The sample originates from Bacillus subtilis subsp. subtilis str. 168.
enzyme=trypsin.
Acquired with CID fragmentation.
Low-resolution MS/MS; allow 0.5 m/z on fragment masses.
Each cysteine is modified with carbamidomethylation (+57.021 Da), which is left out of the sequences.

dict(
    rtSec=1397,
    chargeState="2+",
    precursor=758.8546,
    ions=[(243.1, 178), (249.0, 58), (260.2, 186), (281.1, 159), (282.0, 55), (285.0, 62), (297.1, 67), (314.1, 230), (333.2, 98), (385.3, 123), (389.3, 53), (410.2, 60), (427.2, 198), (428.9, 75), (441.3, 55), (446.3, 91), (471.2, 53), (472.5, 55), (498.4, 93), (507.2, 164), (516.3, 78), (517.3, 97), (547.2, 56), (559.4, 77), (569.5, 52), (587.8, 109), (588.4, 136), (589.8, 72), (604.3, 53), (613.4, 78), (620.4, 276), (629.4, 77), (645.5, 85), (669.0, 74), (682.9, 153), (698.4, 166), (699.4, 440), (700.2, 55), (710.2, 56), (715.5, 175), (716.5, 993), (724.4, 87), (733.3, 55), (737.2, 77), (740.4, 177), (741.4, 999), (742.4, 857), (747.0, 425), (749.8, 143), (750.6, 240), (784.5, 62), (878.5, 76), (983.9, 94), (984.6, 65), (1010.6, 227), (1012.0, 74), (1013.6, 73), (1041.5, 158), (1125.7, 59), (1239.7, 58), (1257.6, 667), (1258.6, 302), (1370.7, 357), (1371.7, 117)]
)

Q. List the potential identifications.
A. YNNDTNRYSEIK
Confidence: 99%

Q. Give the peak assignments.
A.
1257.6 → b10
1370.7 → b11
1258.6 → b10 isotope
620.4 → y10^2 or b10-18^2
1010.6 → y8
260.2 → b2-18 or y2
507.2 → b4
1041.5 → b8
749.8 → parent-18^2
1371.7 → b11 isotope
446.3 → y7-18^2
629.4 → b10^2
878.5 → b7
1013.6 → a8
1125.7 → y9
1239.7 → y10
389.3 → y3

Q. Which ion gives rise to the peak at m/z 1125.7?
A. m/z 1125.7 is identified as y9, representing the last 9 residues (DTNRYSEIK), charge 1+.

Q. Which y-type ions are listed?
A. y3, y8, y9 and y10.

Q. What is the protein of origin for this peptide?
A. Uncharacterized protein YydD (yydD, Q45598), residues 243 to 254.